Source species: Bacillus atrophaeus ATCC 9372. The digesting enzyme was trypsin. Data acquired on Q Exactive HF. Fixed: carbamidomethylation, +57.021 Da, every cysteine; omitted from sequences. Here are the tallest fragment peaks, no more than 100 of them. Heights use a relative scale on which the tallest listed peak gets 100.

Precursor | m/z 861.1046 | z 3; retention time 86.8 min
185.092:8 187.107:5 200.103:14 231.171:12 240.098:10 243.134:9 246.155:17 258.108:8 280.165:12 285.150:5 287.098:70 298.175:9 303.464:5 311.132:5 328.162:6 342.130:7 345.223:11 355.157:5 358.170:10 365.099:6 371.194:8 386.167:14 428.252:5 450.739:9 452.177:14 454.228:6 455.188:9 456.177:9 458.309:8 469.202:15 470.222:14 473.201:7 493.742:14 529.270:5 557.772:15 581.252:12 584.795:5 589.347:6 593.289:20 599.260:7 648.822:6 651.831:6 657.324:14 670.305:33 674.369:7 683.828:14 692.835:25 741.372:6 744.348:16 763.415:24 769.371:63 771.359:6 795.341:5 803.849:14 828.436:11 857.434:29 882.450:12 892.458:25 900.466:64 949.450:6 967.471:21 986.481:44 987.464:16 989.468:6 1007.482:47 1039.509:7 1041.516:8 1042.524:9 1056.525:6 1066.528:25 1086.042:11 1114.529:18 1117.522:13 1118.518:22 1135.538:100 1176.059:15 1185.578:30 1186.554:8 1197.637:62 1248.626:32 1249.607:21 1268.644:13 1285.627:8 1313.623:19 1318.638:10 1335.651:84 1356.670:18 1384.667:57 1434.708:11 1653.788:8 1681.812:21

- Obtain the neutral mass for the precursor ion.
  Applying (m/z − 1.00728) × 3 yields 2580.292 Da.

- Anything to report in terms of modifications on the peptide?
  No modification to report.

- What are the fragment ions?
  231.171 y2 | 674.369 y6 | 900.466 y8 | 450.739 y8++ | 1197.637 y11 | 744.348 b6 | 857.434 b7 | 986.481 b8 | 493.742 b8++ | 1114.529 b9 | 557.772 b9++ | 1185.578 b10 | 593.289 b10++ | 1313.623 b11 | 657.324 b11++ | 1384.667 b12 | 692.835 b12++ | 741.372 b13++ | 1681.812 b15 | 1176.059 b21++ | 882.450 y8-H2O | 683.828 b12-H2O++ | 1356.670 a12 | 280.165 internal PSI-H2O | 298.175 internal PSI | 328.162 internal QAQ | 342.130 internal PED | 371.194 internal LEQ | 428.252 internal KEAV | 470.222 internal PEDK | 670.305 internal PEDKEA

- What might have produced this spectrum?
  1) LREESELEQAQAPSIPEDKEAVL - very strong

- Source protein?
  Permease IIC component (BATR1942_17245, A0ABM5M2N8), residues 430 to 452.